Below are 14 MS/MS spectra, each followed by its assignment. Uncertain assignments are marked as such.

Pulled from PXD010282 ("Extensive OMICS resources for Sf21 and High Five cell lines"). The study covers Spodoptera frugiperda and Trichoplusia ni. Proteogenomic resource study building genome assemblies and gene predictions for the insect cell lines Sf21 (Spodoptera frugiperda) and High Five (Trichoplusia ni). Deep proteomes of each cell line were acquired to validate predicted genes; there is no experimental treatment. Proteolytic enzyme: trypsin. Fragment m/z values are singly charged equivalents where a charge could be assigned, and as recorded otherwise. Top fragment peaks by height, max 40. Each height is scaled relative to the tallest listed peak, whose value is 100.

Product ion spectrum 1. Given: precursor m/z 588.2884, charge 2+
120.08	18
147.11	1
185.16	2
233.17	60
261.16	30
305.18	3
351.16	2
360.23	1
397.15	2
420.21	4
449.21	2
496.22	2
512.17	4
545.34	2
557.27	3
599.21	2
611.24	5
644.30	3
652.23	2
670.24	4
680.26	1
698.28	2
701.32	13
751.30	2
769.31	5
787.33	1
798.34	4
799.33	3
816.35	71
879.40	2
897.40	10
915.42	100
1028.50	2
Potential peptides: {"FIVN(deam)GSHDSAK": "very high"}
PTMs: deamidation on N4
Molecular formula: C51H78N14O18
Monoisotopic mass: 1174.5619 Da
Backbone bonds with an ion: 9 of 10
Residues the ladder does not order: S9-A10
Fragment annotation:
120.08	18	immonium F
147.11	1	y1
185.16	2	none
233.17	60	a2
261.16	30	b2
305.18	3	y3
351.16	2	y7++
360.23	1	b3
397.15	2	int. N(deam)GSH
420.21	4	y4
449.21	2	y9-H2O++
496.22	2	none
512.17	4	none
545.34	2	none
557.27	3	y5
599.21	2	none
611.24	5	none
644.30	3	y6
652.23	2	none
670.24	4	none
680.26	1	none
698.28	2	none
701.32	13	y7
751.30	2	none
769.31	5	none
787.33	1	none
798.34	4	y8-H2O
799.33	3	none
816.35	71	y8
879.40	2	none
897.40	10	y9-H2O
915.42	100	y9
1028.50	2	y10

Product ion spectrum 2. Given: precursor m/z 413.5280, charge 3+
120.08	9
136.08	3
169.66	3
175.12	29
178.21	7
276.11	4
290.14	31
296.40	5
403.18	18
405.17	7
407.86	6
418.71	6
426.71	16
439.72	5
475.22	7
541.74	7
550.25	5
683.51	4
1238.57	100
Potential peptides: {"RMDFQRN(deam)DR": "very high"}
PTMs: deamidation on N7
Molecular formula: C49H79N19O17S
Monoisotopic mass: 1237.5622 Da
Backbone bonds with an ion: 6 of 8
Residues the ladder does not order: M2-D3, Q5-R6
Fragment annotation:
120.08	9	immonium F
136.08	3	none
169.66	3	none
175.12	29	y1
178.21	7	none
276.11	4	none
290.14	31	y2
296.40	5	none
403.18	18	b3
405.17	7	y3
407.86	6	parent-NH3+++
418.71	6	y6++
426.71	16	none
439.72	5	none
475.22	7	b7++
541.74	7	y8++
550.25	5	b4
683.51	4	none
1238.57	100	parent

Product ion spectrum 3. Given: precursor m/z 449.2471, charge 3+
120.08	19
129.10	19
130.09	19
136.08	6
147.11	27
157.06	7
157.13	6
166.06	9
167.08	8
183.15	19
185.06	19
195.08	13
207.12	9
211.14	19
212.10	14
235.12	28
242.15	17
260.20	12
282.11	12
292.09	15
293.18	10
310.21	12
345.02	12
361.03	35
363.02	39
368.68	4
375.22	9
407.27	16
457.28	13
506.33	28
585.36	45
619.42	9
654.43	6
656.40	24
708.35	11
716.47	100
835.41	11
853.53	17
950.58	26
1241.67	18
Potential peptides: {"SN(-nh3)PNPHPIVFLK": "moderate", "SNPN(-nh3)PHPIVFLK": "very low"}
The doubt is over which residue is modified.
Fragment annotation, assuming the first:
120.08	19	immonium F
129.10	19	y1-H2O
130.09	19	y1-NH3
136.08	6	none
147.11	27	y1
157.06	7	a2
157.13	6	none
166.06	9	none
167.08	8	int. N(-nh3)P-CO
183.15	19	int. PI-CO
185.06	19	b2
195.08	13	int. N(-nh3)P
207.12	9	int. PH-CO
211.14	19	int. PI
212.10	14	int. PN
235.12	28	int. PH
242.15	17	none
260.20	12	y2
282.11	12	b3
292.09	15	none
293.18	10	none
310.21	12	y5++
345.02	12	none
361.03	35	none
363.02	39	none
368.68	4	none
375.22	9	none
407.27	16	y3
457.28	13	int. PIVF
506.33	28	y4
585.36	45	none
619.42	9	y5
654.43	6	none
656.40	24	none
708.35	11	none
716.47	100	y6
835.41	11	none
853.53	17	y7
950.58	26	y8
1241.67	18	y11-NH3

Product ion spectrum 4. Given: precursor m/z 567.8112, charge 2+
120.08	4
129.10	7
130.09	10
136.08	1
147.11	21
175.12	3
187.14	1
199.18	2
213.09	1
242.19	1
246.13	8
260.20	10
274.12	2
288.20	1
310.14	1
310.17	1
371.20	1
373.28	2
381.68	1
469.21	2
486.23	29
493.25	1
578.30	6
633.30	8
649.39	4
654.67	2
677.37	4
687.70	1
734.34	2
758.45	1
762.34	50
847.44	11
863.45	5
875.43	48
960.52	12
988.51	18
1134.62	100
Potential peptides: {"RDVN(deam)FELIK": "very high"}
PTMs: deamidation on N4
Molecular formula: C51H83N13O16
Monoisotopic mass: 1133.6081 Da
Backbone bonds with an ion: 6 of 8
Residues the ladder does not order: R1-V3
Fragment annotation:
120.08	4	immonium F
129.10	7	y1-H2O
130.09	10	y1-NH3
136.08	1	none
147.11	21	y1
175.12	3	none
187.14	1	none
199.18	2	none
213.09	1	none
242.19	1	y2-H2O
246.13	8	none
260.20	10	y2
274.12	2	none
288.20	1	none
310.14	1	none
310.17	1	none
371.20	1	b3
373.28	2	y3
381.68	1	b6++
469.21	2	b4-NH3
486.23	29	b4
493.25	1	none
578.30	6	none
633.30	8	b5
649.39	4	y5
654.67	2	none
677.37	4	none
687.70	1	none
734.34	2	none
758.45	1	none
762.34	50	b6
847.44	11	none
863.45	5	none
875.43	48	b7
960.52	12	a8
988.51	18	b8
1134.62	100	parent

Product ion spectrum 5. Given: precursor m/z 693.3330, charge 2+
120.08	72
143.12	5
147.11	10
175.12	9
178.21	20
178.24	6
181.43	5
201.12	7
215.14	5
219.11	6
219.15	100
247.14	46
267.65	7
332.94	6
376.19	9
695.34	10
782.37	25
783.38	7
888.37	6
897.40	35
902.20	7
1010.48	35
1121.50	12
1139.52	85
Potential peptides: {"FVELDSSQAFN(deam)K": "high", "FVELDSSQ(deam)AFNK": "very low"}
The doubt is over which residue is modified.
PTMs: deamidation on N11
Molecular formula: C62H92N14O22
Monoisotopic mass: 1384.6511 Da
Backbone bonds with an ion: 6 of 11
Residues the ladder does not order: F1-V2, S7-N11
Fragment annotation, assuming the first:
120.08	72	immonium F
143.12	5	none
147.11	10	y1
175.12	9	none
178.21	20	none
178.24	6	none
181.43	5	none
201.12	7	none
215.14	5	none
219.11	6	none
219.15	100	a2
247.14	46	b2
267.65	7	none
332.94	6	none
376.19	9	b3
695.34	10	y6
782.37	25	y7
783.38	7	none
888.37	6	none
897.40	35	y8
902.20	7	none
1010.48	35	y9
1121.50	12	none
1139.52	85	y10

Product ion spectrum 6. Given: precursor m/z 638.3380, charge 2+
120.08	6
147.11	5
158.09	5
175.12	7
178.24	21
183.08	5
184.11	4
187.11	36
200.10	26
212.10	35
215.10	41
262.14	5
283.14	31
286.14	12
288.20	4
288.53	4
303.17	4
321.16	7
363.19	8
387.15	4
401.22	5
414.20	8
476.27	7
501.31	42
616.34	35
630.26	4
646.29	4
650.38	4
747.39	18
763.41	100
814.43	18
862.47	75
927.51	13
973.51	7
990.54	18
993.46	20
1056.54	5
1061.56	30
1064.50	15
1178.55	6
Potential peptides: {"DVAQVFN(deam)NVLR": "high"}
PTMs: deamidation on N7
Molecular formula: C56H90N16O18
Monoisotopic mass: 1274.6619 Da
Backbone bonds with an ion: 8 of 10
Residues the ladder does not order: D1-V2, N8-V9
Fragment annotation:
120.08	6	immonium F
147.11	5	none
158.09	5	y1-NH3
175.12	7	y1
178.24	21	none
183.08	5	none
184.11	4	none
187.11	36	a2
200.10	26	int. AQ
212.10	35	none
215.10	41	b2
262.14	5	none
283.14	31	none
286.14	12	b3
288.20	4	y2
288.53	4	none
303.17	4	none
321.16	7	none
363.19	8	none
387.15	4	none
401.22	5	none
414.20	8	b4
476.27	7	none
501.31	42	y4
616.34	35	y5
630.26	4	none
646.29	4	none
650.38	4	none
747.39	18	none
763.41	100	y6
814.43	18	none
862.47	75	y7
927.51	13	none
973.51	7	y8-NH3
990.54	18	y8
993.46	20	none
1056.54	5	none
1061.56	30	y9
1064.50	15	none
1178.55	6	none

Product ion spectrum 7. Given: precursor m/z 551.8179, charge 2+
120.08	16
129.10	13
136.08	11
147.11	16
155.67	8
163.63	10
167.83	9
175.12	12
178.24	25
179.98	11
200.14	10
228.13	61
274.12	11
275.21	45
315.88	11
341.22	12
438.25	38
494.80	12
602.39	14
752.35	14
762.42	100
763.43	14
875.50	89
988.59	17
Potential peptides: {"NLIVM(ox)N(deam)LLR": "high"}
PTMs: oxidation on M5 and deamidation on N6
Molecular formula: C48H87N13O14S
Monoisotopic mass: 1101.6216 Da
Backbone bonds with an ion: 4 of 8
Residues the ladder does not order: V4-L8
Fragment annotation:
120.08	16	none
129.10	13	none
136.08	11	none
147.11	16	none
155.67	8	none
163.63	10	none
167.83	9	none
175.12	12	y1
178.24	25	none
179.98	11	none
200.14	10	a2
228.13	61	b2
274.12	11	none
275.21	45	none
315.88	11	none
341.22	12	b3
438.25	38	y7++
494.80	12	y8++
602.39	14	none
752.35	14	none
762.42	100	y6
763.43	14	none
875.50	89	y7
988.59	17	y8

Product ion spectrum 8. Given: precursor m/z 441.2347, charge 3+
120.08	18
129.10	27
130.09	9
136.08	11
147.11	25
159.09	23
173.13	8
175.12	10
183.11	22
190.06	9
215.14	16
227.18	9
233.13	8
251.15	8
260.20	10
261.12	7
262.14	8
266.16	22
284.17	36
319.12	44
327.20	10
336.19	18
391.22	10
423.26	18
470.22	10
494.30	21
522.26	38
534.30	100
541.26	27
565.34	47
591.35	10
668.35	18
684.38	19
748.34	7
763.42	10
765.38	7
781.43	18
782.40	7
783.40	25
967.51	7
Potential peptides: {"T(-h2o)ATVDAPTWIHK": "low", "TAT(-h2o)VDAPTWIHK": "low", "TATVD(-h2o)APTWIHK": "very low"}
The doubt is over which residue is modified.
Fragment annotation, assuming the first:
120.08	18	none
129.10	27	y1-H2O
130.09	9	y1-NH3
136.08	11	none
147.11	25	y1
159.09	23	immonium W
173.13	8	none
175.12	10	none
183.11	22	none
190.06	9	none
215.14	16	none
227.18	9	none
233.13	8	none
251.15	8	none
260.20	10	none
261.12	7	none
262.14	8	none
266.16	22	y2-H2O
284.17	36	y2
319.12	44	none
327.20	10	none
336.19	18	none
391.22	10	y6++
423.26	18	none
470.22	10	b5
494.30	21	none
522.26	38	none
534.30	100	none
541.26	27	b6
565.34	47	none
591.35	10	none
668.35	18	none
684.38	19	y5
748.34	7	none
763.42	10	y6-H2O
765.38	7	none
781.43	18	y6
782.40	7	none
783.40	25	none
967.51	7	y8

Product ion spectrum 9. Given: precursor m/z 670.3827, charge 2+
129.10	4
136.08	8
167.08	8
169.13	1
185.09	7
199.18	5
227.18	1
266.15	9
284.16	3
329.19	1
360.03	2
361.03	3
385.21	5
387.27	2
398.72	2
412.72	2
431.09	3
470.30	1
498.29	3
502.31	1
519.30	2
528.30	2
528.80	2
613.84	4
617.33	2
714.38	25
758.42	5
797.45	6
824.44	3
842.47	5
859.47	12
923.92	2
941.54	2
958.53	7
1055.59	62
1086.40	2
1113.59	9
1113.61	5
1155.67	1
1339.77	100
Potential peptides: {"LLGDVKPN(deam)DVLR": "very high"}
PTMs: deamidation on N8
Molecular formula: C59H102N16O19
Monoisotopic mass: 1338.7507 Da
Backbone bonds with an ion: 8 of 11
Residues the ladder does not order: G3-D4, V10-R12
Fragment annotation:
129.10	4	none
136.08	8	none
167.08	8	none
169.13	1	none
185.09	7	none
199.18	5	a2
227.18	1	b2
266.15	9	none
284.16	3	none
329.19	1	none
360.03	2	none
361.03	3	none
385.21	5	none
387.27	2	y3
398.72	2	none
412.72	2	none
431.09	3	none
470.30	1	a5
498.29	3	b5
502.31	1	y4
519.30	2	none
528.30	2	none
528.80	2	none
613.84	4	y11++
617.33	2	y5
714.38	25	y6
758.42	5	none
797.45	6	none
824.44	3	none
842.47	5	y7
859.47	12	none
923.92	2	none
941.54	2	y8
958.53	7	none
1055.59	62	none
1086.40	2	none
1113.59	9	y10
1113.61	5	none
1155.67	1	none
1339.77	100	parent

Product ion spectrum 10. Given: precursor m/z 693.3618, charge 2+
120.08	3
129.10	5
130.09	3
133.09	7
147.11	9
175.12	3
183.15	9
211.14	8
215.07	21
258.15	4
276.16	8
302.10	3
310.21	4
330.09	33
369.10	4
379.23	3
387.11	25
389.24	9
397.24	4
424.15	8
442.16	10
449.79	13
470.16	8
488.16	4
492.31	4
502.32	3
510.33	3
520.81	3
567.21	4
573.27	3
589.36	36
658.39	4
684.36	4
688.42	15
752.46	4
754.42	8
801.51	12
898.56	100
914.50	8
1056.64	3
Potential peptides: {"(fo)-ADDGTPLVSLLEK": "high"}
PTMs: formylation on the N-terminus
Molecular formula: C60H100N14O23
Monoisotopic mass: 1384.7086 Da
Backbone bonds with an ion: 11 of 12
Residues the ladder does not order: A1-D2
Fragment annotation:
120.08	3	none
129.10	5	y1-H2O
130.09	3	y1-NH3
133.09	7	none
147.11	9	y1
175.12	3	none
183.15	9	int. PL-CO
211.14	8	int. PL
215.07	21	b2
258.15	4	y2-H2O
276.16	8	y2
302.10	3	a3
310.21	4	int. PLV
330.09	33	b3
369.10	4	b4-H2O
379.23	3	none
387.11	25	b4
389.24	9	y3
397.24	4	int. PLVS
424.15	8	none
442.16	10	none
449.79	13	y8++
470.16	8	b5-H2O
488.16	4	b5
492.31	4	none
502.32	3	y4
510.33	3	int. PLVSL
520.81	3	none
567.21	4	b6-H2O
573.27	3	none
589.36	36	y5
658.39	4	none
684.36	4	parent-H2O++
688.42	15	y6
752.46	4	none
754.42	8	none
801.51	12	y7
898.56	100	y8
914.50	8	none
1056.64	3	y10

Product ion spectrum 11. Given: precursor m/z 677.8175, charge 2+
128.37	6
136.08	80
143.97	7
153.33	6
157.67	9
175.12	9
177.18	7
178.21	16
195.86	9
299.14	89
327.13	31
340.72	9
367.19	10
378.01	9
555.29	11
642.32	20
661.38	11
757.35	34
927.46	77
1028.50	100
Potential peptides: {"YYTGIDSN(deam)GHVK": "moderate"}
Fragment annotation:
128.37	6	none
136.08	80	immonium Y
143.97	7	none
153.33	6	none
157.67	9	none
175.12	9	none
177.18	7	none
178.21	16	none
195.86	9	none
299.14	89	a2
327.13	31	b2
340.72	9	none
367.19	10	none
378.01	9	none
555.29	11	y5
642.32	20	y6
661.38	11	none
757.35	34	y7
927.46	77	y9
1028.50	100	y10

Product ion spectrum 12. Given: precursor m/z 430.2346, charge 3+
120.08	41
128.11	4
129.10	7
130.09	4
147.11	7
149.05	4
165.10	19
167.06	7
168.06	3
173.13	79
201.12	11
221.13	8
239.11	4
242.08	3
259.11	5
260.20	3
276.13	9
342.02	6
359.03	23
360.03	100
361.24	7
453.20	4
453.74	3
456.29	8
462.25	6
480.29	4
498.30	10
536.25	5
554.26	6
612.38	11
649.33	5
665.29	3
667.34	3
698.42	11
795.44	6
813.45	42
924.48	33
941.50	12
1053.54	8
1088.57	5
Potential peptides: {"TVFQDSLHTLK": "very high"}
PTMs: none
Molecular formula: C58H93N15O18
Monoisotopic mass: 1287.6823 Da
Backbone bonds with an ion: 8 of 10
Termini: one end was not made by the enzyme
Residues the ladder does not order: T1-V2, S6-L7
Fragment annotation:
120.08	41	immonium F
128.11	4	none
129.10	7	y1-H2O
130.09	4	y1-NH3
147.11	7	y1
149.05	4	none
165.10	19	none
167.06	7	none
168.06	3	none
173.13	79	a2
201.12	11	b2
221.13	8	none
239.11	4	int. HT
242.08	3	none
259.11	5	none
260.20	3	y2
276.13	9	int. FQ
342.02	6	none
359.03	23	none
360.03	100	none
361.24	7	y3
453.20	4	none
453.74	3	none
456.29	8	none
462.25	6	y8-H2O++
480.29	4	y4-H2O
498.30	10	y4
536.25	5	none
554.26	6	none
612.38	11	none
649.33	5	none
665.29	3	none
667.34	3	none
698.42	11	y6
795.44	6	y7-H2O
813.45	42	y7
924.48	33	y8-NH3
941.50	12	y8
1053.54	8	none
1088.57	5	y9

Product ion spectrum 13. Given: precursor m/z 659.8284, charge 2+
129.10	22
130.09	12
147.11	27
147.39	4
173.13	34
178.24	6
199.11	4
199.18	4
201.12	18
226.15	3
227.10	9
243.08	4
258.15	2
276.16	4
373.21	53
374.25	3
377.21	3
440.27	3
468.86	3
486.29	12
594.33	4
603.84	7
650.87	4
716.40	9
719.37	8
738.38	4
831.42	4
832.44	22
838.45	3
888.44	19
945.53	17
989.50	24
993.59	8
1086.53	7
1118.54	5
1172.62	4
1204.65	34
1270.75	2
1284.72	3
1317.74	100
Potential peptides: {"SLETGN(deam)NDINLK": "high"}
PTMs: deamidation on N6
Molecular formula: C54H91N15O23
Monoisotopic mass: 1317.6412 Da
Backbone bonds with an ion: 7 of 11
Residues the ladder does not order: S1-L2, N7-I9, N10-L11
Fragment annotation:
129.10	22	y1-H2O
130.09	12	y1-NH3
147.11	27	y1
147.39	4	none
173.13	34	a2
178.24	6	none
199.11	4	none
199.18	4	none
201.12	18	b2
226.15	3	none
227.10	9	none
243.08	4	none
258.15	2	none
276.16	4	none
373.21	53	none
374.25	3	y3
377.21	3	none
440.27	3	none
468.86	3	none
486.29	12	none
594.33	4	none
603.84	7	none
650.87	4	none
716.40	9	y6
719.37	8	none
738.38	4	none
831.42	4	y7
832.44	22	none
838.45	3	none
888.44	19	y8
945.53	17	none
989.50	24	y9
993.59	8	none
1086.53	7	none
1118.54	5	y10
1172.62	4	none
1204.65	34	none
1270.75	2	none
1284.72	3	none
1317.74	100	none

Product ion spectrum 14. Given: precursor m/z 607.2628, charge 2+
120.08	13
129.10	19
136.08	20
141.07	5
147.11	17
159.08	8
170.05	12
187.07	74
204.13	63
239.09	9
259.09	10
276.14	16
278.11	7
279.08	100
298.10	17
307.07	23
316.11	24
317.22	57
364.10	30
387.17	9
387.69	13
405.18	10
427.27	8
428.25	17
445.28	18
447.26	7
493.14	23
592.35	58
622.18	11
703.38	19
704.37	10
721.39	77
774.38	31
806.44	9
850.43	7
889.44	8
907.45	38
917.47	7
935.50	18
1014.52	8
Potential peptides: {"C(pyrocam)YGEEFQLGK": "moderate"}
Fragment annotation:
120.08	13	immonium F
129.10	19	y1-H2O
136.08	20	immonium Y
141.07	5	none
147.11	17	y1
159.08	8	int. GE-CO
170.05	12	none
187.07	74	int. GE
204.13	63	y2
239.09	9	none
259.09	10	int. EE
276.14	16	int. FQ
278.11	7	none
279.08	100	a2
298.10	17	int. GEE-H2O
307.07	23	b2
316.11	24	int. GEE
317.22	57	y3
364.10	30	b3
387.17	9	int. EFQ-H2O
387.69	13	none
405.18	10	int. EFQ
427.27	8	y4-H2O
428.25	17	y4-NH3
445.28	18	y4
447.26	7	none
493.14	23	b4
592.35	58	y5
622.18	11	b5
703.38	19	y6-H2O
704.37	10	y6-NH3
721.39	77	y6
774.38	31	none
806.44	9	none
850.43	7	y7
889.44	8	y8-H2O
907.45	38	y8
917.47	7	none
935.50	18	none
1014.52	8	none